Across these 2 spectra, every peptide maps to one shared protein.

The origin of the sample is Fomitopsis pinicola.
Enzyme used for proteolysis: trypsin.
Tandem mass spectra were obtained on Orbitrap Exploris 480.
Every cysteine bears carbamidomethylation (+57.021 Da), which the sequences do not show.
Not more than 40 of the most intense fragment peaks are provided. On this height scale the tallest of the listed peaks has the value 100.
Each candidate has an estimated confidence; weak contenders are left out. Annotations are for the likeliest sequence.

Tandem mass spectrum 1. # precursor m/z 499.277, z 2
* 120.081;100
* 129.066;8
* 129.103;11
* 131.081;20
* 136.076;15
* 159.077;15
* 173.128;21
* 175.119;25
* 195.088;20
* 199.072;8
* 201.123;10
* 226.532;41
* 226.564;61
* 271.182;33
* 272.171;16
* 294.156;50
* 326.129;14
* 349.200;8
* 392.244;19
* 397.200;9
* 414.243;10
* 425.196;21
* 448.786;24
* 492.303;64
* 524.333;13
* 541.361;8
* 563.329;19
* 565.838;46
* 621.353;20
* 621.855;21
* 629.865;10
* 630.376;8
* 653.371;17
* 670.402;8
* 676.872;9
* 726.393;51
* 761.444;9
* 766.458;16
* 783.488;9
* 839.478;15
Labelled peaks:
m/z 120.08: Imm-F
m/z 131.08: a2
m/z 136.08: Imm-Y
m/z 159.08: b2
m/z 175.12: y1
m/z 563.33: y4
m/z 726.39: y5
m/z 839.48: y6
Peptide call: SAIYQFLR
Match confidence: 98%

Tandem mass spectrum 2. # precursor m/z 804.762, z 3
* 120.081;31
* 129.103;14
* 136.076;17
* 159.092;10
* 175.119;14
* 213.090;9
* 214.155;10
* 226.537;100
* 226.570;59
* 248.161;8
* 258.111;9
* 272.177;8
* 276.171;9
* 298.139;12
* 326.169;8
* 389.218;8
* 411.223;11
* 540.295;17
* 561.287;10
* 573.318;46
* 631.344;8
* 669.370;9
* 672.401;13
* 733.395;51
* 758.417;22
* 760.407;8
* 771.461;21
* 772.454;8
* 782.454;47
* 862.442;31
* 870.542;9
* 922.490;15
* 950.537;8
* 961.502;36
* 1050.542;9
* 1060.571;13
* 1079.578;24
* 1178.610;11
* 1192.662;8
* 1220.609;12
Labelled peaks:
m/z 136.08: Imm-Y
m/z 175.12: y1
m/z 298.14: internal PAE
m/z 326.17: internal VEP
m/z 411.22: internal LPAE
m/z 540.30: b10(2+)
m/z 669.37: b6
m/z 733.40: y6
m/z 782.45: b7
m/z 862.44: y7
m/z 950.54: b9
m/z 961.50: y8
m/z 1060.57: y9
m/z 1079.58: b10
m/z 1192.66: b11
m/z 1220.61: y10
Peptide call: IGRDNILPAELCVVEPGQLYR
Match confidence: 99%

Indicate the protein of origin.
Piwi domain-containing protein (FOMPIDRAFT_1111804, S8EIZ4, Fomitopsis schrenkii).

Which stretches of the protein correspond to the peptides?
IGRDNILPAELCVVEPGQLYR (180-200), SAIYQFLR (488-495).

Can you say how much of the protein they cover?
The sequence coverage is 29 of 718 residues, equal to 4%.